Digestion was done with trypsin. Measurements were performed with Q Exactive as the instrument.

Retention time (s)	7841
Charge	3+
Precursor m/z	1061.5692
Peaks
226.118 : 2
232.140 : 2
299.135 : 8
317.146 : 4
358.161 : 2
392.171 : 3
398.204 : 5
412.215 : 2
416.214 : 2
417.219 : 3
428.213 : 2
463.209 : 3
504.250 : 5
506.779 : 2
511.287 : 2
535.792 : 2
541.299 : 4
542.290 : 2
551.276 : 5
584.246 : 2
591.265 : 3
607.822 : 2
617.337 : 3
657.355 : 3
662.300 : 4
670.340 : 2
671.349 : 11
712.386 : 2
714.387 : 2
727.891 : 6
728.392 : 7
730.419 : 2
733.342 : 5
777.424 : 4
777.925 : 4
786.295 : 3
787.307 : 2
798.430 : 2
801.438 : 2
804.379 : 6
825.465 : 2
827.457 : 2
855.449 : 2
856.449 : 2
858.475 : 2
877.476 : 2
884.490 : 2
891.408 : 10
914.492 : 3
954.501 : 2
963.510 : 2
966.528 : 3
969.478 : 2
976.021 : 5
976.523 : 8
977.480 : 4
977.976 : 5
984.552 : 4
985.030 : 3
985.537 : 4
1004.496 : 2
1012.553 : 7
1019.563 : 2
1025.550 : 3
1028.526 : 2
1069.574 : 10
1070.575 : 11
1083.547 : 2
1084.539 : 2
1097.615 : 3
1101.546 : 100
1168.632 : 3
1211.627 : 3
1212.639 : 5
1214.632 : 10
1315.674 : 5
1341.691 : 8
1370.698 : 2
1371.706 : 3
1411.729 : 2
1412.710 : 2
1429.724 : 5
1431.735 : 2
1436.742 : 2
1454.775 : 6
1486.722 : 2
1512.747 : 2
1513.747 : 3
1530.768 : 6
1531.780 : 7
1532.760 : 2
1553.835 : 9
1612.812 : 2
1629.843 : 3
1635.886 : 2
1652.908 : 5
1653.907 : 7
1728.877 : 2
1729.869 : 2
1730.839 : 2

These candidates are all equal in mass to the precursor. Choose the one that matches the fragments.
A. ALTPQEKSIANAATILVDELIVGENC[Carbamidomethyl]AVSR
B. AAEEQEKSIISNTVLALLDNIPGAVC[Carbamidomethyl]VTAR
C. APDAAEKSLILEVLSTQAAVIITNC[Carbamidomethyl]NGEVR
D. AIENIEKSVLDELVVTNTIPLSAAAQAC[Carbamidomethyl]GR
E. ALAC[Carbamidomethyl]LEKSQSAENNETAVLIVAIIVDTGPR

The peptide is AIENIEKSVLDELVVTNTIPLSAAAQAC[Carbamidomethyl]GR (D). Matched b and y ions stand at 3 for A, 2 for B, 0 for C, 32 for D and 1 for E.

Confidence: 0.90
Interpreted peaks: y11 at 1101.546, b12^2 at 671.349, y12 at 1214.632, y9 at 891.408, b14 at 1553.835, b12 at 1341.691, b18-NH3^2 at 976.523, internal TNT-H2O at 299.135, b15 isotope at 1653.907, y15 isotope at 1531.780, b13^2 isotope at 728.392, b13^2 at 727.891, y15 at 1530.768, b13 at 1454.775, y8 at 804.379, b11 at 1212.639, b18-H2O^2 at 976.021, y13 at 1315.674, b15 at 1652.908, y14 at 1429.724, y11^2 at 551.276, y7 at 733.342, y6 at 662.300, b5 at 541.299, b18^2 isotope at 985.537, b14^2 isotope at 777.925, b14^2 at 777.424, internal TNT at 317.146, b10 at 1097.615, y4 at 463.209, y16 at 1629.843, y5 at 591.265, y15-NH3 at 1513.747, y3 at 392.171, b9-H2O at 966.528, b18^2 at 985.030, y10 at 1004.496, b4 at 428.213, internal PLSAAA at 511.287, b16^2 at 877.476, internal LDE at 358.161, b7 at 798.430, y14-NH3 at 1412.710, y16-NH3 at 1612.812, internal VTNT at 416.214, y14-H2O at 1411.729, b13-H2O at 1436.742, y2 at 232.140, y17-NH3^2 at 856.449, y12^2 at 607.822, b15-NH3 at 1635.886, y15-H2O at 1512.747, b6 at 670.340, y11-H2O at 1083.547